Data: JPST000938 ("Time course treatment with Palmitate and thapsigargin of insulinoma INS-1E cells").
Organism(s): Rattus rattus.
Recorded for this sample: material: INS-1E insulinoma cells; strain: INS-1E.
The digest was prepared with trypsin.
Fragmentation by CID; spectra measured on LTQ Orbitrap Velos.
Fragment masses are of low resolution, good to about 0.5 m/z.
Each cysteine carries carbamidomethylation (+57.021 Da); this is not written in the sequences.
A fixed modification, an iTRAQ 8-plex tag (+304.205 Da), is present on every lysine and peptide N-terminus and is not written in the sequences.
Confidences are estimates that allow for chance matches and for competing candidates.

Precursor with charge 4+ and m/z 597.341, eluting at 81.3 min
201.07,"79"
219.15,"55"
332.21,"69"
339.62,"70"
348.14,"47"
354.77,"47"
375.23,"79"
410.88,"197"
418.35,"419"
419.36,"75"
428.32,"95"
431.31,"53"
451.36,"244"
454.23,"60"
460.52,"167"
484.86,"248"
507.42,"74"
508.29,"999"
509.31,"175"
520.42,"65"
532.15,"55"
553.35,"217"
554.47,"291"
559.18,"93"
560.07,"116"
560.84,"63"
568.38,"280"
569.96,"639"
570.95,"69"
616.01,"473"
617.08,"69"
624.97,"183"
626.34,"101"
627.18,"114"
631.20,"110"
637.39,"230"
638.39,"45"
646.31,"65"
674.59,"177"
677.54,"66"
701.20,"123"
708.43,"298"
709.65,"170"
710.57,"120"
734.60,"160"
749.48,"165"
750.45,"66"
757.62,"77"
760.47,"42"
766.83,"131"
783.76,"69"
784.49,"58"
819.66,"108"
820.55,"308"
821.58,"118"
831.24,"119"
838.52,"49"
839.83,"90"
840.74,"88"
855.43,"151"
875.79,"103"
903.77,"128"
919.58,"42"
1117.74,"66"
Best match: LYPAAVDTIVAIM(+15.99)AEGK
Match confidence: confident, 99%
Modified residues: oxidation on M13; Calculated mass: 2385.3439 Da; Intensity explained: 72%; Protein: Malignant T-cell-amplified sequence 1 (Mcts1, Q4G009); Position in protein: 124-140; Observed mass: 2385.335 Da; Order not shown by the fragments: P3-A4, D7-T8
Peak annotations:
354.77 y4++
410.88 b5++
418.35 b1
419.36 b1 M+1
428.32 y5++
451.36 y1
484.86 y6++
508.29 y2
509.31 y2 M+1
520.42 y7++
553.35 a2
568.38 b8++
569.96 y8++
616.01 b9-H2O++
624.97 b9++
626.34 y9++
637.39 y3
638.39 y3 M+1
674.59 b10++
708.43 y4
734.60 y11++
749.48 b4
750.45 b4 M+1
757.62 b12-H2O++
766.83 b12++
819.66 y13++
820.55 b5
821.58 b5 M+1
838.52 y5-NH3
855.43 y5
875.79 b14++
903.77 y15++
919.58 b6
1117.74 b8-H2O